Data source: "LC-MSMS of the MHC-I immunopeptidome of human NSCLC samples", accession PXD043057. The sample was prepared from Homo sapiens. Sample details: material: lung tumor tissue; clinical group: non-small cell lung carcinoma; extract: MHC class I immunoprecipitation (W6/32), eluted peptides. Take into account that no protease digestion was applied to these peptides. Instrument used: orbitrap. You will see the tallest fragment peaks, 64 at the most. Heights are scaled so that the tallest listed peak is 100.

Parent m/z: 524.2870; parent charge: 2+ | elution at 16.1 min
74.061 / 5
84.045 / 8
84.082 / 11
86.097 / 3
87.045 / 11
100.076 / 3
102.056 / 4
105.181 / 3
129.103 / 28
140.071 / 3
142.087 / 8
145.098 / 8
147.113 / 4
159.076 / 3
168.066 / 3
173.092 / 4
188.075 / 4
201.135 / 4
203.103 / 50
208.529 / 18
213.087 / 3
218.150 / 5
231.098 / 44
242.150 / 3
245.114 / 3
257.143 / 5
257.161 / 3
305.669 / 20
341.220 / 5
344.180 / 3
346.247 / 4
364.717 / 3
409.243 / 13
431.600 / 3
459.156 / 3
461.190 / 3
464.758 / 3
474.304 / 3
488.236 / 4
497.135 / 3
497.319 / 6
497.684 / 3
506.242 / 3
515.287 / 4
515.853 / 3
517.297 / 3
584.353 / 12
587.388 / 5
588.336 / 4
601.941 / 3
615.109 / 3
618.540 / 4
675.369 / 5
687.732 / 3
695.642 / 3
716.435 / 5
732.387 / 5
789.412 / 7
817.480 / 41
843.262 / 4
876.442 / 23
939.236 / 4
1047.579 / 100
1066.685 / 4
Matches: {"TETEIQKKA": "very high"}
PTMs: none
Formula: C44H78N12O17
Theoretical neutral mass: 1046.5608 Da
Share of listed intensity explained: 37%
Bond coverage: 6 of 8
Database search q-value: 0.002
From protein: Guanine nucleotide exchange protein SMCR8 (SMCR8, Q8TEV9)
Measured neutral mass: 1046.559 Da
Order taken from the database: T1-E2, K8-A9
Identified fragments: 203.103 a2+, 231.098 b2+, 817.480 y7+, 409.243 y7++, 84.082 Imm-K-NH3, 84.045 Imm-E-H2O, 218.150 y2+, 74.061 a1+, 716.435 y6+, 587.388 y5+, 515.287 precursor-H2O++, 346.247 y3+, 102.056 Imm-E, 474.304 y4+, 213.087 b2-H2O+, 464.758 y8-H2O++, 86.097 Imm-L/I, 461.190 b4+, 344.180 TEI internal
Likely co-fragmented peptide: ATSGGSAEQIK/2 at m/z 524.77, with 147.113 y1+, 173.092 b2+, 517.297 y4+, 588.336 y5+, 675.369 y6+, 732.387 y7+, 789.412 y8+, 876.442 y9+